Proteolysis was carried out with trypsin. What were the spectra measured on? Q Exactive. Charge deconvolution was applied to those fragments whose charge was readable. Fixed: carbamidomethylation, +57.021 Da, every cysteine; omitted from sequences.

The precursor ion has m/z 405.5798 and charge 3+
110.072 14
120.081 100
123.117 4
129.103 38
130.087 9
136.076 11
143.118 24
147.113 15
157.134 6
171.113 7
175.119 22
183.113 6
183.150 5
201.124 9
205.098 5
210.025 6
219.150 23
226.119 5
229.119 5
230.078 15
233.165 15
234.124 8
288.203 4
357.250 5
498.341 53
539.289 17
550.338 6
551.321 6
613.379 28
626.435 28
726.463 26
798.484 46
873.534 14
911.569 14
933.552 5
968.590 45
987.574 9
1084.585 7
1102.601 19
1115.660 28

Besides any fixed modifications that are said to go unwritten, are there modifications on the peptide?
No, none to report.

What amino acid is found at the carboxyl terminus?
Arginine (R)

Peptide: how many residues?
The peptide has 11 residues.

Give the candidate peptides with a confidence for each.
1. VFGLGDKPILR (prob. 99%)

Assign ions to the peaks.
175.12 y(1) | 288.20 y(2) | 498.34 y(4) | 626.44 y(5) | 798.48 y(7) | 911.57 y(8) | 968.59 y(9) | 1115.66 y(10) | 219.15 a(2) | 143.12 int. GL-CO | 171.11 int. GL | 205.10 int. FG | 120.08 immonium F

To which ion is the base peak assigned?
That peak, m/z 120.081, is immonium F: the immonium ion of phenylalanine.

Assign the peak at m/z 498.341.
m/z 498.341 is y(4): the last 4 residues (PILR), charge 1+.

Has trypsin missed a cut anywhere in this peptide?
There are none.

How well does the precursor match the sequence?
That is an error of -0.6 ppm, since the calculated m/z is 405.5800.